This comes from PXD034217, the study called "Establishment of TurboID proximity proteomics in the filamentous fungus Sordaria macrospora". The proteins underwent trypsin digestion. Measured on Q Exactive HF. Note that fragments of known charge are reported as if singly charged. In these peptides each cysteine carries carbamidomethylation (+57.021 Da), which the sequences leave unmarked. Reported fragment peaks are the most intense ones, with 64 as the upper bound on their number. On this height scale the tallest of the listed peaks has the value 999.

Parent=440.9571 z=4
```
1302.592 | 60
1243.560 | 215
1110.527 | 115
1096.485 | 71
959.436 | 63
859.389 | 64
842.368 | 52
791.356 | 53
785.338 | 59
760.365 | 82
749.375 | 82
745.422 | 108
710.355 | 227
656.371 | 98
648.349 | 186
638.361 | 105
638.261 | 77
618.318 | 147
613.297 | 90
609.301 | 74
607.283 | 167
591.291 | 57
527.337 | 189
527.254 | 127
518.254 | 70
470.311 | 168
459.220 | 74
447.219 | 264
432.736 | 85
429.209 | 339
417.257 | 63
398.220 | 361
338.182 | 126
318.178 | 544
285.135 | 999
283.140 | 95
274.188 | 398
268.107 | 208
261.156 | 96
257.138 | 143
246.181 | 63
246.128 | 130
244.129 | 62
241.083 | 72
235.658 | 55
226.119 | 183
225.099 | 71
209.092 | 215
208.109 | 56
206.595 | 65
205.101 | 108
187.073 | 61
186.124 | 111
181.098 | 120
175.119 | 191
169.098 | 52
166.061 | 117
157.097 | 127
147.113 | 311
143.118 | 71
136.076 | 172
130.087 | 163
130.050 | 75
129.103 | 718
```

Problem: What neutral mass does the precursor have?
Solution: Result 1759.799 Da; calc: (m/z − 1.00728) × 4.

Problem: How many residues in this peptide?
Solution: A total of 16 residues.

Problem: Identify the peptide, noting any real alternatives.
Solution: FHIEEEGKGTDAEGNK
Confidence: 0.99
Alternative assignments: n/a

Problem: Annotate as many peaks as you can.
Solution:
129.103  y1-H2O
130.087  y1-NH3
147.113  y1
186.124  internal GK
187.073  internal EG
244.129  y2-NH3
257.138  a2
261.156  y2
285.135  b2
318.178  y3
398.220  b3
429.209  y4-H2O
447.219  y4
518.254  y5
785.338  b6
791.356  y8
842.368  b7
959.436  y10-NH3
1110.527  b10-H2O
1243.560  b11

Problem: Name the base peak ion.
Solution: m/z 285.135 is identified as b2, representing the first 2 residues (FH), charge 1+.

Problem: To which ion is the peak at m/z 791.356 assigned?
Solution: The peak at m/z 791.356 is the ion y8, which here means the last 8 residues (GTDAEGNK), charge 1+.